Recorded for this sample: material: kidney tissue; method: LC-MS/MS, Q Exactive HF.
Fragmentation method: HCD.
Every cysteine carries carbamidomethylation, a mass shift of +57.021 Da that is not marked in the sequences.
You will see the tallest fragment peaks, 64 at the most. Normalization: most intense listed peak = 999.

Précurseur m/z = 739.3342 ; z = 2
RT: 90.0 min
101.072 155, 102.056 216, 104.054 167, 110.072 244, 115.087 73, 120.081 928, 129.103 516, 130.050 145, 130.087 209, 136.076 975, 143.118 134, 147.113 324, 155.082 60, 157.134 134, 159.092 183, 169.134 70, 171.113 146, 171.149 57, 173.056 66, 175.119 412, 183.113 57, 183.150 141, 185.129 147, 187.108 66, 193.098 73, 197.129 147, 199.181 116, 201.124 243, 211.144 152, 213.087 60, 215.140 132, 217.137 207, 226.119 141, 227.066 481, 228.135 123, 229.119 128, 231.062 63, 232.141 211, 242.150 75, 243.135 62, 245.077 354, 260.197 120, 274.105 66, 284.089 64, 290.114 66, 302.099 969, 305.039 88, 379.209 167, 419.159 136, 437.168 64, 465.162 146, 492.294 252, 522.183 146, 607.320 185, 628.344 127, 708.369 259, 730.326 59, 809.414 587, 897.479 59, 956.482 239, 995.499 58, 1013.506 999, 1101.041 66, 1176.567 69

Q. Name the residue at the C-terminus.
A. R (arginine).

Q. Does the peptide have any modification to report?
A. Yes, the peptide carries acetylation on the N-terminus.

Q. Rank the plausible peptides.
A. (ac)-SDGYGFTTDLFGR (firm)

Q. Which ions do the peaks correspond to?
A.
* 102.056 = a1+
* 120.081 = immonium F
* 130.050 = b1+
* 136.076 = immonium Y
* 173.056 = internal-DG
* 175.119 = y1+
* 201.124 = internal-DL-CO
* 227.066 = b2-H2O+
* 229.119 = internal-DL
* 232.141 = y2+
* 245.077 = b2+
* 274.105 = a3+
* 284.089 = b3-H2O+
* 302.099 = b3+
* 379.209 = y3+
* 437.168 = a4+
* 465.162 = b4+
* 492.294 = y4+
* 522.183 = b5+
* 607.320 = y5+
* 708.369 = y6+
* 730.326 = p-H2O++
* 809.414 = y7+
* 956.482 = y8+
* 995.499 = y9-H2O+
* 1013.506 = y9+
* 1176.567 = y10+

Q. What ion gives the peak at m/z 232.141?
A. Identity of m/z 232.141: y2+ - the last 2 residues (GR), charge 1+.

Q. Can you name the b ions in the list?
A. b1, b2, b3, b4 and b5.

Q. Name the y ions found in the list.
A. y1, y2, y3, y4, y5, y6, y7, y8, y9 and y10.

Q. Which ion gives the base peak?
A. Peak at m/z 1013.506, assigned y9+: the last 9 residues (GFTTDLFGR), charge 1+.